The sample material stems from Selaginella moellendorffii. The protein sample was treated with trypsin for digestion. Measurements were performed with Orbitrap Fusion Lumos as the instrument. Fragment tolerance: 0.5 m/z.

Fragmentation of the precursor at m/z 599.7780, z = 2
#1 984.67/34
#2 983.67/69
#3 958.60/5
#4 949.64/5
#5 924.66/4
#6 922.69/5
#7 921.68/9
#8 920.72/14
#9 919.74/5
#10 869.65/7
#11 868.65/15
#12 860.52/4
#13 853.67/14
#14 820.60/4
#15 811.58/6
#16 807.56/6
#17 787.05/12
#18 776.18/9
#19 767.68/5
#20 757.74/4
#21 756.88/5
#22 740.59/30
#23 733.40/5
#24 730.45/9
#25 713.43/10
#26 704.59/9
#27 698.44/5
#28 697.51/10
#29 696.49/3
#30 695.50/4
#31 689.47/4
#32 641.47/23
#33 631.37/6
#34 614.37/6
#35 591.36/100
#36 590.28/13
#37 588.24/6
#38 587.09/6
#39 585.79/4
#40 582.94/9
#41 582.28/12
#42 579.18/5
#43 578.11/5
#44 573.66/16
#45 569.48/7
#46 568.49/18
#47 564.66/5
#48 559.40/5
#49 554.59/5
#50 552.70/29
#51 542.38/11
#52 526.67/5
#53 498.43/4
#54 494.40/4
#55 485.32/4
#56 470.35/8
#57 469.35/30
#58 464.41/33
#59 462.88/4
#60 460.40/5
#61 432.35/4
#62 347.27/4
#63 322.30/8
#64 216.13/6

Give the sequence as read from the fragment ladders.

The precursor at m/z 599.7780 with charge 2+ has a neutral mass of 1197.541 Da.

Series: y; read from: C-terminus; start: water plus a proton (19.018):
y2 322.30: +303.28 = a mass that would fit F + R, or M(+15.99) + R
y3 469.35: +147.05 = F
y4 568.49: +99.14 = V
y5 697.51: +129.02 = E
y6 811.58: +114.07 = N
y7 868.65: +57.07 = G
y8 983.67: +115.02 = D
MH+ - last y ion: 214.88 = a mass that would fit K/Q + S, or N + T

b series (read from the N-terminus; start 1.007, a proton):
b? 631.37: +630.36 = a gap that this step does not resolve
b? 730.45: +99.08 = V
Gap from the last b ion to MH+ - H2O: 450.09 = a gap that this step does not resolve

From these steps alone: <gap 214.88>DGNEVF<gap 303.28>.

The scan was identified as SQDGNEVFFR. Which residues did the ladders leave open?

- SQ: calculated 215.091, observed 214.88
- FR: calculated 303.170, observed 303.28
Whole peptide: calculated 1197.541 Da, measured 1197.541.

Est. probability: 99%
Fragment matches:
y2 322.30
y3 469.35
y3 13C 470.35
b5-NH3 485.32
y4 568.49
y4 13C 569.48
b6-NH3 614.37
b6 631.37
y5 697.51
y5 13C 698.44
b7-NH3 713.43
b7 730.45
y6 811.58
b8-NH3 860.52
y7 868.65
y7 13C 869.65
y8 983.67
y8 13C 984.67